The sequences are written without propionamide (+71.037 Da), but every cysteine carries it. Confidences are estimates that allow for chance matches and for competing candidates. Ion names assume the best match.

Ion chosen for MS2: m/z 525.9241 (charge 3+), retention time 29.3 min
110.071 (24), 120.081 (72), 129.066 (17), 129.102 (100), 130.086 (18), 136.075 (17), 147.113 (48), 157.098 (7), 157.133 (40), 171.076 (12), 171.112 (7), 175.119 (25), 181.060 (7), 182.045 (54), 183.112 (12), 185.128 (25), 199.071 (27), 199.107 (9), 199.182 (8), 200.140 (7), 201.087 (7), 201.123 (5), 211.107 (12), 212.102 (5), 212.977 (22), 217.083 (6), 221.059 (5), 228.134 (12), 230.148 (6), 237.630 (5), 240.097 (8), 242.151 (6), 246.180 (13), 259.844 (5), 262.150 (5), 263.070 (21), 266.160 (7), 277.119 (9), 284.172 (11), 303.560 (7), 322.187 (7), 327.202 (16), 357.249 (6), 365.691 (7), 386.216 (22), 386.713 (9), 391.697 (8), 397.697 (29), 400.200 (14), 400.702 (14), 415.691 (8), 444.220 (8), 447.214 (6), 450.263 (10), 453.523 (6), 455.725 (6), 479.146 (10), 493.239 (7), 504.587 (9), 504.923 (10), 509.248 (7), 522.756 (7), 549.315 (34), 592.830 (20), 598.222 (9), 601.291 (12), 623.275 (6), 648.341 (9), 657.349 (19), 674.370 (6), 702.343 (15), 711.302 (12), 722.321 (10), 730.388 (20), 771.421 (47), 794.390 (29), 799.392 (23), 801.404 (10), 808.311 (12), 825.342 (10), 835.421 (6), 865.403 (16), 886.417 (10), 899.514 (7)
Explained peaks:
147.113,y1 +K
246.180,y2 +V
674.370,y6
771.421,y7 +P
386.216,y7^2+
899.514,y8 +K
450.263,y8^2+
549.315,y10^2+ +PT
592.830,y11^2+ +S
657.349,y12^2+ +E
263.070,b2 +DM[Oxidation]
479.146,b4 +ES
129.102,y1-H2O
130.086,y1-NH3
648.341,y12-H2O^2+
199.071,b2-CH4SO
504.587,precursor-CH4SO^3+
327.202,int(PTK)
504.923,precursor-CH4SO^3+ iso1
Proposed peptide: DM[Oxidation]ESPTKPDEALVK [99%]
Elemental formula: C66H110N16O26S
Calculated monoisotopic mass: 1574.7498 Da
Mass error: +0.4 ppm
Explained intensity: 35%
Bonds covered: 8 of 13
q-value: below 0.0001
Measured neutral mass: 1574.750 Da
Stretches of unproven order: D1-M2, P5-T6, D9-L12

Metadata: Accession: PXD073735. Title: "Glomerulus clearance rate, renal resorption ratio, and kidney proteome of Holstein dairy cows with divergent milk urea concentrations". The sample comes from Bos taurus. Sample conditions: strain: German Holstein; material: kidney cortex and medulla; medium: total mixed ration, 15% crude protein. Cleaved with trypsin. Instrument = Q Exactive HF.